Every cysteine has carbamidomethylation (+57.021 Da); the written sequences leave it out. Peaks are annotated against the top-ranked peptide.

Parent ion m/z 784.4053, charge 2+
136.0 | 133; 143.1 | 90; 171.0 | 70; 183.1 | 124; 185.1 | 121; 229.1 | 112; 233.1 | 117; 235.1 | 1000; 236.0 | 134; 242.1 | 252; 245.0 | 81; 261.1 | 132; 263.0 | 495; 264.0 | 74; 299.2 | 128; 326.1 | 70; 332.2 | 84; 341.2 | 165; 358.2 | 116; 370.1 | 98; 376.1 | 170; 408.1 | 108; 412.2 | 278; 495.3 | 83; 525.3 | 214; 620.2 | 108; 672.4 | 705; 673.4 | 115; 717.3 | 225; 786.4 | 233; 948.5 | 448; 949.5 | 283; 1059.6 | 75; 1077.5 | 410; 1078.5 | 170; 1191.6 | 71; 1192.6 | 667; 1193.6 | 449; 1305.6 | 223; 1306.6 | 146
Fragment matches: 185.1 = y1; 242.1 = y2; 341.2 = y3; 412.2 = y4; 525.3 = y5; 672.4 = y6; 948.5 = y8; 1077.5 = y9; 1192.6 = y10; 1305.6 = y11; 263.0 = b2; 376.1 = b3; 620.2 = b5; 1059.6 = y9-H2O; 245.0 = b2-H2O; 358.2 = b3-H2O; 235.1 = a2; 136.0 = Imm-Y; 673.4 = y6 13C; 949.5 = y8 13C; 1078.5 = y9 13C; 1193.6 = y10 13C; 1306.6 = y11 13C
Sequence: DFLDEYIFLAVGR[Label:13C(6)15N(4)] - 0.99
Modified residues: a heavy SILAC label on R13
Intensity explained: 78%
Cleavages seen: 10 of 12
Precursor neutral mass: 1566.796 Da
Residues the ladder does not order: D1-F2, Y6-I7

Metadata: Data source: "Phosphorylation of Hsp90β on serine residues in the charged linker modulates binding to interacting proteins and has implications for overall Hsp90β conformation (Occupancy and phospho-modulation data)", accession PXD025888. The sample was prepared from Homo sapiens. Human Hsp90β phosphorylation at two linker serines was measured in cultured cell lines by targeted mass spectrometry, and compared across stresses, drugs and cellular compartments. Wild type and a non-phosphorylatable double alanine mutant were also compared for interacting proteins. Instrument = Orbitrap Fusion. Fragment masses are of low resolution, good to about 0.5 m/z.